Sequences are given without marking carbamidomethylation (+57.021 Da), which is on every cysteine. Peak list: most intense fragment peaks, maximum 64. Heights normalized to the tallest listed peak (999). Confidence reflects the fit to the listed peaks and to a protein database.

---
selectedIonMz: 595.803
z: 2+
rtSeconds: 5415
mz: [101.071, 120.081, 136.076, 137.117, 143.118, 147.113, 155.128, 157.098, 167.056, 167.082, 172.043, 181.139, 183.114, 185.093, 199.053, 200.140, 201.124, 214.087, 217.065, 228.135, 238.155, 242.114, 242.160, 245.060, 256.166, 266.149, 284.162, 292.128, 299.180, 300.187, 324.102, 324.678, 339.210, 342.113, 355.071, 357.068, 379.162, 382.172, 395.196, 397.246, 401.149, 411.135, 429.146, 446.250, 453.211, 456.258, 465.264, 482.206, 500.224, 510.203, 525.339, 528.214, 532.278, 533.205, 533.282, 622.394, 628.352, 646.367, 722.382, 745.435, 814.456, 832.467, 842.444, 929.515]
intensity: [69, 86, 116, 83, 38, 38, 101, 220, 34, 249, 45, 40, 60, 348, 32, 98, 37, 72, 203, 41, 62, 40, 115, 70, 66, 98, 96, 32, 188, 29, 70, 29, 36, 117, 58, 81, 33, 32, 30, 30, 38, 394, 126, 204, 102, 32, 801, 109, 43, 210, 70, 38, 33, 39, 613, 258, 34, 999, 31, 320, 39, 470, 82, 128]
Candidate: CTPSVISFGSK(+8)
Estimated probability: 0.99
Mods: a heavy SILAC label on K11; Calculated mass: 1189.5893 Da; Matched intensity: 63%; Cleavages seen: 9 of 10; Species: Homo sapiens; Neutral mass: 1189.591 Da; Order taken from the database: C1-T2
Assigned peaks:
120.081 immonium F
137.117 y_1-H2O
155.128 y_1
157.098 internal PS-CO
167.082 internal PS-H2O
183.114 internal IS-H2O
185.093 internal PS
201.124 internal IS
242.160 y_2
266.149 internal PSV-H2O
284.162 internal PSV
292.128 internal SFG
299.180 y_3
379.162 internal SFGS
397.246 internal PSVI
446.250 y_4
456.258 y_9-H2O++
465.264 y_9++
533.282 y_5
628.352 y_6-H2O
646.367 y_6
745.435 y_7
814.456 y_8-H2O
832.467 y_8
929.515 y_9

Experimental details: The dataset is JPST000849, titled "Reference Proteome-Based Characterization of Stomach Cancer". Species: Homo sapiens. Recorded for this sample: strain: SNU-5; material: cells; health: stomach cancer; fraction: fraction 7. Cleavage enzyme: trypsin. Mass spectrometer: Q Exactive. Fragmentation method: HCD.